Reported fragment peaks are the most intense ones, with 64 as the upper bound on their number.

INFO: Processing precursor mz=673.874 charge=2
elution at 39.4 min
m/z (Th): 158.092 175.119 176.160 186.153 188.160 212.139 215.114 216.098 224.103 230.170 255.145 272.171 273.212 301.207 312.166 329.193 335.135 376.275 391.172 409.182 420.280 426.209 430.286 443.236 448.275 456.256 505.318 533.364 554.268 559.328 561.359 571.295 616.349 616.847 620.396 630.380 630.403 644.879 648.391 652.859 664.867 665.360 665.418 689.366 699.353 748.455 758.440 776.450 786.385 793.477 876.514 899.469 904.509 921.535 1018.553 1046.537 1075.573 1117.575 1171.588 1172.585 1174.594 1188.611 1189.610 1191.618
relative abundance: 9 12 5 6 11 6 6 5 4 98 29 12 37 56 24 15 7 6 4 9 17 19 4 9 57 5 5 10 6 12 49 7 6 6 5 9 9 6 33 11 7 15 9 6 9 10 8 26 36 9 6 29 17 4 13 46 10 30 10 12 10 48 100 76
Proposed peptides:
1. [+229.1629]-AFISQQNGPR - 50%
2. [+229.1629]-AFLSQQNGPR - 50%
Neutral mass: 1345.733 Da
Explained peaks (best match): 158.092 y1-NH3, 175.119 y1, 216.098 internal SQ, 230.170 intact tag, 255.145 y2-NH3, 272.171 y2, 273.212 a1, 301.207 b1, 312.166 y3-NH3, 329.193 y3, 420.280 a2, 426.209 y4-NH3, 443.236 y4, 448.275 b2, 533.364 a3, 554.268 y5-NH3, 561.359 b3, 571.295 y5, 620.396 a4, 630.380 b4-H2O, 648.391 b4, 664.867 precursor-H2O++, 665.360 precursor-NH3++, 699.353 y6, 748.455 a5, 758.440 b5-H2O, 776.450 b5, 786.385 y7, 876.514 a6, 899.469 y8, 904.509 b6, 1018.553 b7, 1046.537 y9, 1075.573 b8

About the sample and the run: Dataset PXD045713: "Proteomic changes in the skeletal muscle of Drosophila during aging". The sample was sourced from Drosophila melanogaster. Digestion enzyme: trypsin. Instrument: Orbitrap Fusion; fragmentation: HCD.